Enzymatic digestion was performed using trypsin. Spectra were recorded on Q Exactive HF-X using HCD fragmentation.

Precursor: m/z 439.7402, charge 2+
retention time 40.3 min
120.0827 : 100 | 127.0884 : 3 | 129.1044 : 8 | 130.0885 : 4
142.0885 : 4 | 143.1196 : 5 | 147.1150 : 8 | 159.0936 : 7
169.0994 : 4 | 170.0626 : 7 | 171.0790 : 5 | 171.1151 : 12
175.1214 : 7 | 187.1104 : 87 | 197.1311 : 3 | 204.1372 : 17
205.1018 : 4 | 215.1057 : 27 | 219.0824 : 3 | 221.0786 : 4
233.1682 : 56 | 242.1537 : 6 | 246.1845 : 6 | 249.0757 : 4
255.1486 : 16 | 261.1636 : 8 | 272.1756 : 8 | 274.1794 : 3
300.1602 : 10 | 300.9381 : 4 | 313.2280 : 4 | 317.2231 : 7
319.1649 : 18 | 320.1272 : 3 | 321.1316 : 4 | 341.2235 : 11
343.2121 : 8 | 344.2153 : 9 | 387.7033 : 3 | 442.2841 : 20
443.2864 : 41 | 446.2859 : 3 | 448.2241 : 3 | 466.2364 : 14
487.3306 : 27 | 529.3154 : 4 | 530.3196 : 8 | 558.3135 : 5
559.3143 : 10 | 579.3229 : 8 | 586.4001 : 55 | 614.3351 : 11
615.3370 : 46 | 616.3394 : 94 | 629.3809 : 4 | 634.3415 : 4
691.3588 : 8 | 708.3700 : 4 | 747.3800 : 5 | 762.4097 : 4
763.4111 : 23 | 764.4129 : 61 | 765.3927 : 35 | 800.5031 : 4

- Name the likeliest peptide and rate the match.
  IGEIFN[Deamidated]GK, secure, 99%

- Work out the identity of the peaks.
  imm(F) = 120.08 | y1-H2O = 129.10 | y1-NH3 = 130.09 | a2 = 143.12 | y1 = 147.12 | b2 = 171.12 | y2-NH3 = 187.11 | y2 = 204.14 | b3 = 300.16 | y3 = 319.16 | int. FN[Deamidated]G = 320.13 | y4-H2O = 448.22 | y4 = 466.24 | y5 = 579.32 | y6 = 708.37 | y7-H2O = 747.38 | y7 = 765.39

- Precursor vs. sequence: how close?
  Since the calculated m/z is 439.7345, the error works out to +12.9 ppm.